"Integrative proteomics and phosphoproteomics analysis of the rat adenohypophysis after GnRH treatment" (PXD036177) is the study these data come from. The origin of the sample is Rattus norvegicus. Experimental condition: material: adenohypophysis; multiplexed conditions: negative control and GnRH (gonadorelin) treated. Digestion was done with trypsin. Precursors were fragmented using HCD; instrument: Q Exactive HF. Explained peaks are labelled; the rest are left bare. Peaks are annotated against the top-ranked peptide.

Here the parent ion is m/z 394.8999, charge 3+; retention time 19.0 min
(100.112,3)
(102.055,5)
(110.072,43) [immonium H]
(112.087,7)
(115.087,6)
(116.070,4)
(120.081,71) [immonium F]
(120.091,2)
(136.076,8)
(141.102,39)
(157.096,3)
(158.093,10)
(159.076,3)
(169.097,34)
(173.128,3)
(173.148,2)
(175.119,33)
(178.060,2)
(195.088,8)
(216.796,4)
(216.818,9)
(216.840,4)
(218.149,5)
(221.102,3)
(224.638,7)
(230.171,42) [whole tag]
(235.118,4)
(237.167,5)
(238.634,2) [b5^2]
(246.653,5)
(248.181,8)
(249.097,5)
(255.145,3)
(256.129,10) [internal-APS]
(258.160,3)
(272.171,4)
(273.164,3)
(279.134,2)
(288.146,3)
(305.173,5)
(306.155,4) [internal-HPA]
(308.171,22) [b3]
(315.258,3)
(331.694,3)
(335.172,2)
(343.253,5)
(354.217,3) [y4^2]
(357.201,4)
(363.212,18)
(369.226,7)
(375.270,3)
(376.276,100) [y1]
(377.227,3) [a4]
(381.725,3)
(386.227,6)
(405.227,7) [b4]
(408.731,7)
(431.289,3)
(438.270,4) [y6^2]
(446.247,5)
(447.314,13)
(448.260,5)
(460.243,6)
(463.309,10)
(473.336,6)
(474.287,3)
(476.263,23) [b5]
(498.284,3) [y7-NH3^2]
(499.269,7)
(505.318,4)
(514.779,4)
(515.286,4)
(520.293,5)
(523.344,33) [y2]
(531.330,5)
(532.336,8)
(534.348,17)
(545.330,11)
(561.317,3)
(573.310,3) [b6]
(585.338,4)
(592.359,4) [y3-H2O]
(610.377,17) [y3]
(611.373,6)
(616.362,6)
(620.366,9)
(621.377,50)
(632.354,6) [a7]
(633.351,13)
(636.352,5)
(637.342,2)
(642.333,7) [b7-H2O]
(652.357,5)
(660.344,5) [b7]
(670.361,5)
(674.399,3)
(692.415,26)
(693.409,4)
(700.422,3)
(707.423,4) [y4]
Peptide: IGHPAPSFK(+229.16)
Est. probability: 98%
Mods: a TMT 6/10/11-plex tag on K9
Elemental formula: C53[13C]4H88N13[15N]O13
Theoretical neutral mass: 1181.6760 Da
Precursor error: +1.6 ppm
Observed mass: 1181.678 Da
Order not fixed by the main ion series: I1-H3